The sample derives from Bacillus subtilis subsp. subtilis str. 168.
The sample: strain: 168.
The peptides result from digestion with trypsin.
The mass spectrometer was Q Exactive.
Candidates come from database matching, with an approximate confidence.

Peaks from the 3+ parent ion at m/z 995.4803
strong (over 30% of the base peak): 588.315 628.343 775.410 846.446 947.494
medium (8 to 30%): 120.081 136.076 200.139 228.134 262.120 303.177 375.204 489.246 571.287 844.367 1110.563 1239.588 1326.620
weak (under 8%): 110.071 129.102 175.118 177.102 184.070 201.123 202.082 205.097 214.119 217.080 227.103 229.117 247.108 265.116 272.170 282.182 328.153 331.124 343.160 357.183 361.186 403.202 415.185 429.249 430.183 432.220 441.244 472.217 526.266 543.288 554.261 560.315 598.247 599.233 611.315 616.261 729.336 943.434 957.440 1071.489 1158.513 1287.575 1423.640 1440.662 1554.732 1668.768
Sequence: NLFNVPETSSNLDINSEYTAFPVE[Methyl]NR
Confidence in the match: uncertain, 60%
Other possibilities: NLFNVPETSSNLDINSEYTAFPVENR[Methyl] - outside chance, 25%
Protein: Global transcriptional regulator CodY (codY, P39779) | Residues: 78-103 | Species: Bacillus subtilis
Fragment assignments (best match):
* 175.118 = y1
* 432.220 = y3
* 628.343 = y5
* 775.410 = y6
* 846.446 = y7
* 947.494 = y8
* 1110.563 = y9
* 1239.588 = y10
* 1326.620 = y11
* 1440.662 = y12
* 1668.768 = y14
* 228.134 = b2
* 375.204 = b3
* 489.246 = b4
* 588.315 = b5
* 611.315 = y5-NH3
* 1423.640 = y12-NH3
* 472.217 = b4-NH3
* 571.287 = b5-NH3
* 200.139 = a2
* 560.315 = a5
* 184.070 = internal SN-H2O
* 201.123 = internal LD-CO
* 202.082 = internal SN
* 214.119 = internal NV
* 217.080 = internal SE
* 227.103 = internal PE
* 229.117 = internal LD
* 247.108 = internal YT-H2O
* 262.120 = internal FN
* 265.116 = internal YT
* 331.124 = internal NSE
* 343.160 = internal NLD
* 361.186 = internal FNV
* 415.185 = internal PETS
* 616.261 = internal PETSSN
* 120.081 = imm(F)
* 136.076 = imm(Y)